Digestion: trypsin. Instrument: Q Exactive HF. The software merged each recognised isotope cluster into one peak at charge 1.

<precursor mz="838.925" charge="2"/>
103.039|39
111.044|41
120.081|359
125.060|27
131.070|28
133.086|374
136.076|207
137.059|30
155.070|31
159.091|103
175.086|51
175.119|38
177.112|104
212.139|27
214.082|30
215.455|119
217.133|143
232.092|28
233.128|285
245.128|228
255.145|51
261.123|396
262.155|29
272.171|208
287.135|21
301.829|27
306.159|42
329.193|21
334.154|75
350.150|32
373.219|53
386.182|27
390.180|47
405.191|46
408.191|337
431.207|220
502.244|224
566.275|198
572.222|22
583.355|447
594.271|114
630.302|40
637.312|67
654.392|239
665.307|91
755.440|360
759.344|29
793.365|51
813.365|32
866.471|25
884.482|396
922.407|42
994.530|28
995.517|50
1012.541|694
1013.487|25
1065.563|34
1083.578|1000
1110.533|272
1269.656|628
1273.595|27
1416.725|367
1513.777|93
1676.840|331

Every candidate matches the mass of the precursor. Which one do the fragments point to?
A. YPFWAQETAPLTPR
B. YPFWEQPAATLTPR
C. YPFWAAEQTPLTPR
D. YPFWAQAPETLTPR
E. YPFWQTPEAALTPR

Option: A; peptide: YPFWAQETAPLTPR. b and y ions matched to peaks: 18 for A, 10 for B, 13 for C, 14 for D and 10 for E.

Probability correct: 99%
Identified fragments: 120.081 = F immonium | 136.076 = Y immonium | 159.091 = W immonium | 175.119 = y1 | 217.133 = internal PF-CO | 233.128 = a2 | 245.128 = internal PF | 255.145 = y2-NH3 | 261.123 = b2 | 272.171 = y2 | 306.159 = internal FW-CO | 334.154 = internal FW | 373.219 = y3 | 386.182 = internal WAQ | 390.180 = b3-H2O | 405.191 = internal FWA | 408.191 = b3 | 431.207 = internal PFW | 502.244 = internal PFWA | 566.275 = a4 | 583.355 = y5 | 594.271 = b4 | 630.302 = internal PFWAQ | 637.312 = a5 | 654.392 = y6 | 665.307 = b5 | 755.440 = y7 | 759.344 = internal PFWAQE | 793.365 = b6 | 866.471 = y8-H2O | 884.482 = y8 | 922.407 = b7 | 994.530 = y9-H2O | 995.517 = y9-NH3 | 1012.541 = y9 | 1065.563 = y10-H2O | 1083.578 = y10 | 1269.656 = y11 | 1416.725 = y12 | 1513.777 = y13 | 1676.840 = prec